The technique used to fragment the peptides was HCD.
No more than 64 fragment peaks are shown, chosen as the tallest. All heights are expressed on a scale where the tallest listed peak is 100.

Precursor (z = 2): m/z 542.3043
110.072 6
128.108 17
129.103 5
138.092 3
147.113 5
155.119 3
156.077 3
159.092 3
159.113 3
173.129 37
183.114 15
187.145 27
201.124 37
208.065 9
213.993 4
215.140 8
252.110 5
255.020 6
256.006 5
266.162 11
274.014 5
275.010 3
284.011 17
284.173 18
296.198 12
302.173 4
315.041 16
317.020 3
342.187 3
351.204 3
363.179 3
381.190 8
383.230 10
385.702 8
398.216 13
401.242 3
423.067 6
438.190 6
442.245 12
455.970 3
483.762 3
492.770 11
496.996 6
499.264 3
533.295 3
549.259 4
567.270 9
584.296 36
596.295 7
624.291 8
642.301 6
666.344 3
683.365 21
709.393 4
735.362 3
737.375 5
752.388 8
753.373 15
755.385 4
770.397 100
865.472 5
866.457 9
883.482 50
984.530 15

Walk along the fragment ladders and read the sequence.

The precursor m/z of 542.3043 at charge 2+ translates to a neutral mass of 1082.594 Da.

y ions: C-terminus first, starting mass water plus a proton (19.018):
y1 147.113: +128.095 = K
y2 284.173: +137.060 = H
y3 398.216: +114.043 = N
y4 584.296: +186.080 = W
y5 683.365: +99.069 = V
y6 770.397: +87.032 = S
y7 883.482: +113.085 = L/I
y8 984.530: +101.048 = T
Delta mass, final y ion to intact peptide (MH+): 99.07 = V

b ions in order from the N-terminus, measured from a proton (1.007):
b2 201.124: +200.117 = a gap that fits L/I + S, or T + V (order open)
b4 401.242: +200.118 = a gap that fits L/I + S, or T + V (order open)

The sequence assigned to this spectrum is VTISVWNHK, and its computed mass is 1082.587 Da. Telling L from I takes more than these masses.

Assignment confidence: firm, 99%
Matched peaks: imm(H) at 110.072, y1-H2O at 129.103, y1 at 147.113, imm(W) at 159.092, a2 at 173.129, b2-H2O at 183.114, internal-TI-CO at 187.145, b2 at 201.124, internal-TI at 215.140, internal-NH at 252.110, y2-H2O at 266.162, y2 at 284.173, b3-H2O at 296.198, internal-TIS at 302.173, y5++ at 342.187, y3-NH3 at 381.190, b4-H2O at 383.230, y6++ at 385.702, y3 at 398.216, b4 at 401.242, internal-WNH at 438.190, y7++ at 442.245, y8-H2O++ at 483.762, y8++ at 492.770, prec-H2O++ at 533.295, y4-NH3 at 567.270, y4 at 584.296, y5-NH3 at 666.344, y5 at 683.365, y6-H2O at 752.388, y6-NH3 at 753.373, y6 at 770.397, y7-H2O at 865.472, y7-NH3 at 866.457, y7 at 883.482, y8 at 984.530